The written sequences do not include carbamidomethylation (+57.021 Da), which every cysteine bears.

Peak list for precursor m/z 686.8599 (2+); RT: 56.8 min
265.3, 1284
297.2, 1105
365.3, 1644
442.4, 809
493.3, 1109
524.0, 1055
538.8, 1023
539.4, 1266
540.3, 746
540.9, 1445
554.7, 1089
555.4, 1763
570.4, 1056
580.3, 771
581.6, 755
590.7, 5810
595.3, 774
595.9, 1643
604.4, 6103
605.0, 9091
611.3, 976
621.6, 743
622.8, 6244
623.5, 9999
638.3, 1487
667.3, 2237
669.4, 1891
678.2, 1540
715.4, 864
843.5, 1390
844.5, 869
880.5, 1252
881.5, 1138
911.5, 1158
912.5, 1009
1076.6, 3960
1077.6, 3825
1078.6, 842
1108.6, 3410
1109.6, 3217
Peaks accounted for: 265.3 [y(2)+ +VF]; 880.5 [y(8)+]; 1076.6 [y(10)+ +PV]; 538.8 [y(10)++]; 622.8 [y(12)++ +PA]; 297.2 [b(4)+]; 493.3 [b(6)+ +PV]; 580.3 [b(7)+ +S]; 1108.6 [b(12)+]; 604.4 [b(13)++ +V]; 595.3 [b(13)-H2O++]; 678.2 [parent-H2O++]
Proposed peptide: GAPAPVSGEKDVVF
Confidence in the match: 90%
Modified residues: none
Molecular formula: C62H97N15O20
Monoisotopic mass: 1371.7034 Da
Share of listed intensity explained: 32%
Protein: Collagen alpha-3(VI) chain (COL6A3, P12111)
Protein positions: 1019-1032
Observed mass: 1371.705 Da
Specificity: one end was not made by the enzyme
Stretches of unproven order: G1-A2, P3-A4, P5-V6, G8-V12

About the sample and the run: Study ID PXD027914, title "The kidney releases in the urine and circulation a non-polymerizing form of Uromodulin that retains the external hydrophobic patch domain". Organism(s): Homo sapiens. Recorded for this sample: method: Orbitrap Fusion Lumos, chymotrypsin digest, CID. The proteins underwent chymotrypsin digestion. The technique used to fragment the peptides was CID. Expect fragment mass errors of up to 0.5 m/z.